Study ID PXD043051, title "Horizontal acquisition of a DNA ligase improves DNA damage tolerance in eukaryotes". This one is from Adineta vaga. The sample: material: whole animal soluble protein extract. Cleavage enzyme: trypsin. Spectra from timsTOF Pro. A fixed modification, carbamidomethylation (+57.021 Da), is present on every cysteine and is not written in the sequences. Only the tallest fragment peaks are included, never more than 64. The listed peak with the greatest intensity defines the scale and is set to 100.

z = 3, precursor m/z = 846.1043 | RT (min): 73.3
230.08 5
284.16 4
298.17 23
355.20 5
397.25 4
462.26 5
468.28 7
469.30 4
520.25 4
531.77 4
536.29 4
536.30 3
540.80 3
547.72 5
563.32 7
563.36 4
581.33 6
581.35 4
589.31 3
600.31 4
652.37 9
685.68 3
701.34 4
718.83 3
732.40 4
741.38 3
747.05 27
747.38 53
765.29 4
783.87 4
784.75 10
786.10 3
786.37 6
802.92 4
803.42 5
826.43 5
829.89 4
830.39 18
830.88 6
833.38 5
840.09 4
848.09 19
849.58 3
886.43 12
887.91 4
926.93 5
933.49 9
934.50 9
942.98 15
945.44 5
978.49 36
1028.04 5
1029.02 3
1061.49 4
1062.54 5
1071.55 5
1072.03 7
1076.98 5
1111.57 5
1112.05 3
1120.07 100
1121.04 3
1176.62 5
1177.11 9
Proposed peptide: AP(+15.99)LPSVAIISGNGSGHEPAMVGFVGR
Probability: 40%
Ion assignments: [(933.49, "y9"), (1062.54, "y10"), (531.77, "y10++"), (600.31, "y11++"), (786.37, "y16++"), (829.89, "y17++"), (886.43, "y18++"), (942.98, "y19++"), (978.49, "y20++"), (1028.04, "y21++"), (1071.55, "y22++"), (1120.07, "y23++"), (747.05, "y23+++"), (1176.62, "y24++"), (784.75, "y24+++"), (298.17, "b3"), (581.33, "b6"), (652.37, "b7"), (1111.57, "y23-NH3++"), (563.32, "b6-H2O"), (840.09, "prec-H2O+++"), (284.16, "int. PSV"), (355.20, "int. PSVA"), (397.25, "int. LPSV"), (468.28, "int. PSVAI"), (747.38, "y23+++ iso1")]